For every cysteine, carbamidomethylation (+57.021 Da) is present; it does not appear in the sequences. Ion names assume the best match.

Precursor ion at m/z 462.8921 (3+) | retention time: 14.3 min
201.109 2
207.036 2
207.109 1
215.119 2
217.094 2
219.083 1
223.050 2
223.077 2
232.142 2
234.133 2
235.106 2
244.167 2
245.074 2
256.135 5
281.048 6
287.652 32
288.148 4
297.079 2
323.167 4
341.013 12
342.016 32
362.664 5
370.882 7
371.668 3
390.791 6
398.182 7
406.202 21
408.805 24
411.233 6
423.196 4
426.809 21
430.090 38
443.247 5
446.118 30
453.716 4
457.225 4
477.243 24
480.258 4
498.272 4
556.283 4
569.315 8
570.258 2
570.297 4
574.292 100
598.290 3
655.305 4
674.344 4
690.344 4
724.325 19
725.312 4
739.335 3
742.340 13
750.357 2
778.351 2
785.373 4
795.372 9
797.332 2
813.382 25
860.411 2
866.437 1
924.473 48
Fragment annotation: 232.142 y2 | 245.074 b2 | 287.652 y6(2+) | 323.167 y7(2+) | 362.664 b8-H2O(2+) | 371.668 b8(2+) | 398.182 b9-H2O(2+) | 406.202 y4 | 457.225 precursor-NH3(3+) | 477.243 y5 | 556.283 y6-H2O | 574.292 y6 | 598.290 b6 | 655.305 b7 | 724.325 b8-H2O | 725.312 b8-NH3 | 742.340 b8 | 795.372 b9-H2O | 813.382 b9 | 860.411 y10
Proposed peptide: DEKGPAGSAPASSGR
Est. probability: 99%
Modified residues: none
Formula: C55H91N19O23
Monoisotopic mass: 1385.6535 Da
Mass error: +0.7 ppm
Bond coverage: 9 of 14
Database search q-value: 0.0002
Observed mass: 1385.654 Da

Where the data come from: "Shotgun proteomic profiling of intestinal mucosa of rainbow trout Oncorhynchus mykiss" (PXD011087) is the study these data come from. The sample analysed here came from Oncorhynchus mykiss. Sample details: material: posterior intestinal mucosa; treatment: Yersinia ruckeri biotype 2 (A7959-11) bath exposure; time: 3 days post exposure; extract: FASP tryptic digest. Proteins were digested with trypsin. These spectra were measured on TripleTOF 5600.